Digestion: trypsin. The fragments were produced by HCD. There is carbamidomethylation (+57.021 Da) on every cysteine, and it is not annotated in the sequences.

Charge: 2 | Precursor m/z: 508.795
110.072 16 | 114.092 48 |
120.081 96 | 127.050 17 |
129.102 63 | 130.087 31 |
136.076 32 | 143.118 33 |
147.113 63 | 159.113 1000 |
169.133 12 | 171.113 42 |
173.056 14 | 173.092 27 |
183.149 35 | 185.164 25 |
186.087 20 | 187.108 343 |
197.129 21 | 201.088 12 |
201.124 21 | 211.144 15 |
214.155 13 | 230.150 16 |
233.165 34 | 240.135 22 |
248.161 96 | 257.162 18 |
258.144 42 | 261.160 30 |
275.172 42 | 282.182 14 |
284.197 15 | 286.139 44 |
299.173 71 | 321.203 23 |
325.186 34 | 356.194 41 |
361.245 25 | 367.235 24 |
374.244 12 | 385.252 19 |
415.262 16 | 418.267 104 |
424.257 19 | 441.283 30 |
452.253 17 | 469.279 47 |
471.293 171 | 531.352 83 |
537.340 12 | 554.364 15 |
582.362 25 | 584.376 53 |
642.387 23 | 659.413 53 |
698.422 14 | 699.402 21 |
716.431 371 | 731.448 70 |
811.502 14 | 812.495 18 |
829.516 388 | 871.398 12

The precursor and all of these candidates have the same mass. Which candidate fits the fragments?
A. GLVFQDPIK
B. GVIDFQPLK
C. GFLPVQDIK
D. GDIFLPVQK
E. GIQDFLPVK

D fits best. Matching b and y ions: 2 for A, 1 for B, 3 for C, 8 for D and 3 for E.

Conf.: 99%
Matched peaks: F immonium 120.081, y1-H2O 129.102, y1-NH3 130.087, y1 147.113, b2 173.056, y2-H2O 257.162, a3 258.144, y2 275.172, b3 286.139, y3 374.244, y4 471.293, y5 584.376, y6 731.448
Further peaks fit a co-eluting peptide: SVLGQLGITK [z=2] - b2 187.108, y2 248.161, y3 361.245, y4 418.267, y5 531.352, y6 659.413, y7 716.431, y8 829.516